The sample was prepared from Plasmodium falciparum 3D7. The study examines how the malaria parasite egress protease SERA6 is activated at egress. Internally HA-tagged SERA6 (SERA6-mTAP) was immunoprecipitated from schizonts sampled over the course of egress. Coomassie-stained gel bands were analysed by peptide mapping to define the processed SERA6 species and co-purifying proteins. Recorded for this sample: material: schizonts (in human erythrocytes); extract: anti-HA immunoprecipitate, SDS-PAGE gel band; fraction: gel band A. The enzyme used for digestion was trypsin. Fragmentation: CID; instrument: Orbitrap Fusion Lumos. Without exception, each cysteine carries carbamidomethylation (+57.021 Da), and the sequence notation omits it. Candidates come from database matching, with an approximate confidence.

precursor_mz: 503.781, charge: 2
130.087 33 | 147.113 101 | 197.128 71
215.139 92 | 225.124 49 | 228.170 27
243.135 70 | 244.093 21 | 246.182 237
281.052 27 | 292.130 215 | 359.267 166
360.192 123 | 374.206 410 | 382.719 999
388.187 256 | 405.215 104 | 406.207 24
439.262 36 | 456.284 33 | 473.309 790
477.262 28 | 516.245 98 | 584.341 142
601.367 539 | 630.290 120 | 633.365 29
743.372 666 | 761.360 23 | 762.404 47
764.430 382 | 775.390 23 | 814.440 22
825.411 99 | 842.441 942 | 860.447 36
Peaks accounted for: 130.087 is y(1)-NH3, 147.113 is y(1), 215.139 is a(2), 225.124 is b(2)-H2O, 228.170 is y(2)-H2O, 243.135 is b(2), 246.182 is y(2), 292.130 is internal YQ, 359.267 is y(3), 374.206 is y(6)-NH3 2+, 382.719 is y(6) 2+, 388.187 is b(3)-H2O, 405.215 is internal LYQ, 439.262 is y(7) 2+, 456.284 is y(4)-NH3, 473.309 is y(4), 516.245 is b(4)-H2O, 584.341 is y(5)-NH3, 601.367 is y(5), 630.290 is b(5)-H2O, 743.372 is b(6)-H2O, 764.430 is y(6), 842.441 is b(7)-H2O, 860.447 is b(7)
Peptide candidates: {"ELYQNLVK": "almost certain"}
Modified residues: none | Elemental formula: C46H75N11O14 | Explained intensity: 92% | Bond coverage: 7 of 7 | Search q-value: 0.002 | Neutral mass: 1005.547 Da | Residues whose order the peaks leave open: none